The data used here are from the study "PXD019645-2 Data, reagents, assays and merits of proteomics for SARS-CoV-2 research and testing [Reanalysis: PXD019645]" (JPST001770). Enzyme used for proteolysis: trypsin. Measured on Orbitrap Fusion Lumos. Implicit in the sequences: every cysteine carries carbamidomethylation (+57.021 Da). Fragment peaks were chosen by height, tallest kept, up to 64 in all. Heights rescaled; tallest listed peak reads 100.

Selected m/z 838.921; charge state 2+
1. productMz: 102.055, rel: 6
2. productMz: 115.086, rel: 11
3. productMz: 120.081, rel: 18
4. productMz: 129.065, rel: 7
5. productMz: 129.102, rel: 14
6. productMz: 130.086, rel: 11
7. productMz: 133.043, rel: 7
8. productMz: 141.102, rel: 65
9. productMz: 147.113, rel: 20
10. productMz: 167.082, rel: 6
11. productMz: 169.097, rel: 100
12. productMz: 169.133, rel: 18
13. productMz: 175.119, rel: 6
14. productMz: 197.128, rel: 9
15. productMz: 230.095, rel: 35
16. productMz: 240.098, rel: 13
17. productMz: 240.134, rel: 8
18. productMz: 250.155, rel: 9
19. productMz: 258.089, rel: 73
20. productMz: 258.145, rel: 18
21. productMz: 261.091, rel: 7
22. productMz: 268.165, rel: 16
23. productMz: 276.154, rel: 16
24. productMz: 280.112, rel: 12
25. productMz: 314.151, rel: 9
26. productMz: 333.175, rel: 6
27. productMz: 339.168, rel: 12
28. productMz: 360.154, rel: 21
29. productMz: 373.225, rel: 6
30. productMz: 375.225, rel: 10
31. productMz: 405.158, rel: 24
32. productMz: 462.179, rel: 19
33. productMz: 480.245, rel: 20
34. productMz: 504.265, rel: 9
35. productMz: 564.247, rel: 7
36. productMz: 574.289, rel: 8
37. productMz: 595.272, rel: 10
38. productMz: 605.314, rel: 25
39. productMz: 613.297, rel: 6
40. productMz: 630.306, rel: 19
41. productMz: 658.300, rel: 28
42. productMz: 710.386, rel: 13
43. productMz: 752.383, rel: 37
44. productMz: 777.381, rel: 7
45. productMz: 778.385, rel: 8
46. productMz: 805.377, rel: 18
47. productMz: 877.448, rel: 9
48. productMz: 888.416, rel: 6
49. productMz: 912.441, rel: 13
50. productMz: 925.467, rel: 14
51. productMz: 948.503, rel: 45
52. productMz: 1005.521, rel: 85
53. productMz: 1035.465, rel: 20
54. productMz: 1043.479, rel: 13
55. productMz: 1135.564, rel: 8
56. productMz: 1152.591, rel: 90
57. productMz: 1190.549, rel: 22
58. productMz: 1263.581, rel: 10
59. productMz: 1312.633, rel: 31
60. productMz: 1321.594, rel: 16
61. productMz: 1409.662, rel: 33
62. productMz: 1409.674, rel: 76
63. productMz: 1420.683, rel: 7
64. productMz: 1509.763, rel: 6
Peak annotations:
ion	m/z
immonium E	102.06
immonium F	120.08
y1-H2O	129.10
y1-NH3	130.09
immonium C(cam)	133.04
a2	141.10
y1	147.11
b2	169.10
internal-PV-CO	169.13
internal-PV	197.13
internal-PC-CO	230.10
b3-H2O	250.16
internal-PC	258.09
y2-H2O	258.15
b3	268.17
y2	276.15
y3	375.23
internal-PCF	405.16
internal-PCFG	462.18
y4	504.27
internal-PVFTE	574.29
y5	605.31
internal-PVPCFG	658.30
y6	752.38
b9	925.47
y8	948.50
y9	1005.52
y10-NH3	1135.56
y10	1152.59
y11	1312.63
y12	1409.67
Putative IDs:
  APVPCFGPVFTEVEK, probability 0.99
Formula: C78H117N17O22S
Theoretical neutral mass: 1675.8280 Da
Share of listed intensity explained: 71%
Bonds covered: 12 of 14
Order not shown by the fragments: A1-P2, P8-V9